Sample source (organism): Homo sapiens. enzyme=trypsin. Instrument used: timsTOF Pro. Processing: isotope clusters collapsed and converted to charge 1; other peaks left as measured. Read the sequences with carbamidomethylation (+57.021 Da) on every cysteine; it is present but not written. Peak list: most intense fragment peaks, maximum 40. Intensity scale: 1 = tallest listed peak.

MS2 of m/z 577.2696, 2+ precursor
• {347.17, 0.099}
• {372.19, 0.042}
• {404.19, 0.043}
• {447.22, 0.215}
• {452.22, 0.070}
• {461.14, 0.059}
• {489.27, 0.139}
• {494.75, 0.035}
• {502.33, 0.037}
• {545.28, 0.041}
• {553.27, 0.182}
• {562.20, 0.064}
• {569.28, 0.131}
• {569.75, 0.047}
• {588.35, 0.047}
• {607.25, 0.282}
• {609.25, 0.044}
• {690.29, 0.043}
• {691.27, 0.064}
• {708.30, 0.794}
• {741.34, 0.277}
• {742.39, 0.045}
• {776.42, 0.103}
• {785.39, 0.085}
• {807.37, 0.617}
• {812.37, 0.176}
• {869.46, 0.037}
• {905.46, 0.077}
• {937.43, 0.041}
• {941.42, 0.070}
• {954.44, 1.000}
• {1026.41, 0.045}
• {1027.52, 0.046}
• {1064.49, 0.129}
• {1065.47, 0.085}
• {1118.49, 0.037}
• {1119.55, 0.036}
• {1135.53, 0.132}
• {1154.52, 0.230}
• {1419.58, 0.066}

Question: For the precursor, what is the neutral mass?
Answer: From (m/z − 1.00728) × 2 we get 1152.525 Da.

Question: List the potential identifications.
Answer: AQFVTCGQDK - near certain

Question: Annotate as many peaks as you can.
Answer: 347.17 is b3 | 372.19 is y3-H2O | 404.19 is y7^2 | 447.22 is y4 | 461.14 is CGQD internal | 607.25 is y5 | 690.29 is b6-NH3 | 691.27 is y6-NH3 | 708.30 is y6 | 807.37 is y7 | 954.44 is y8 | 1064.49 is y9-H2O | 1065.47 is y9-NH3

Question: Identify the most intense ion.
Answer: The peak at m/z 954.44 belongs to y8, i.e. the last 8 residues (FVTCGQDK), charge 1+.

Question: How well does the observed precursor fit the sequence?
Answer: The calculated m/z equals 577.2690; accordingly, the error equals +1.1 ppm.

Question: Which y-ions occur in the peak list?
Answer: y4, y5, y6, y7 and y8.

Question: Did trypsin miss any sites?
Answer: None present.